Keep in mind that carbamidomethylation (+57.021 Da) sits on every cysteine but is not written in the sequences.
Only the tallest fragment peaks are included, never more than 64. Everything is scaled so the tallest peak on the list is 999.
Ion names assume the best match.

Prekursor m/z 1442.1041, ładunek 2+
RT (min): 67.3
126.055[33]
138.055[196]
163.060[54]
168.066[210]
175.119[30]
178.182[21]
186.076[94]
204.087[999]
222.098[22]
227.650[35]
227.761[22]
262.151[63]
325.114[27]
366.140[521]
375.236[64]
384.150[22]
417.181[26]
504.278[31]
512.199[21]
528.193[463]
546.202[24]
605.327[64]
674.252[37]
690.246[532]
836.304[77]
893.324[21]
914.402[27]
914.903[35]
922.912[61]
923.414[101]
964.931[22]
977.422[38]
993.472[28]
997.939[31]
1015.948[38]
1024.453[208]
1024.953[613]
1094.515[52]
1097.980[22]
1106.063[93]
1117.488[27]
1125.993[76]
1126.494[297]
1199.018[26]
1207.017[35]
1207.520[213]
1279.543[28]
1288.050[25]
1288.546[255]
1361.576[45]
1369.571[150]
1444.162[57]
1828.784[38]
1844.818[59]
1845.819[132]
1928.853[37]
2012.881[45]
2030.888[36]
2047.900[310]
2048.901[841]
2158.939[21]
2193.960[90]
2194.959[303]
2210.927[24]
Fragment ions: 175.119 y1, 262.151 y2, 375.236 y3, 504.278 y4, 605.327 y5, 993.472 y8, 1094.515 y9, 417.181 b4, 138.055 oxonium HexNAc fragment, 168.066 oxonium HexNAc-2H2O, 186.076 oxonium HexNAc-H2O, 204.087 oxonium HexNAc, 366.140 oxonium HexHexNAc, 512.199 oxonium HexHexNAcFuc, 528.193 oxonium Hex2HexNAc, 922.912 Y0^2, 1024.453 Y1^2, 1125.993 Y2^2, 1199.018 Y2+Fuc^2, 1207.017 Y3^2, 1288.050 Y4^2, 1844.818 Y0, 2047.900 Y1, 2193.960 Y1+Fuc, 923.414 Y0^2 isotope
First choice: DAMVGN[Glycan:HexNAc2Hex3Fuc1]YTCEVTELSR
Confidence: 90%
Elemental formula: C115H187N23O58S2; Theoretical neutral mass: 2882.1832 Da; Precursor error: +3.6 ppm; Matched intensity: 47%; Observed mass: 2882.194 Da; Order not shown by the fragments: D1-V4, G5-Y7, C9-V11

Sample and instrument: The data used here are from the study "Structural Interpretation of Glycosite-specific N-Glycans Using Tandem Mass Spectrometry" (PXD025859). Sample details: organism: Mus musculus; material: brain; treatment: hexosaminidase. Digestion: trypsin. These are HCD spectra acquired on Orbitrap Fusion Lumos.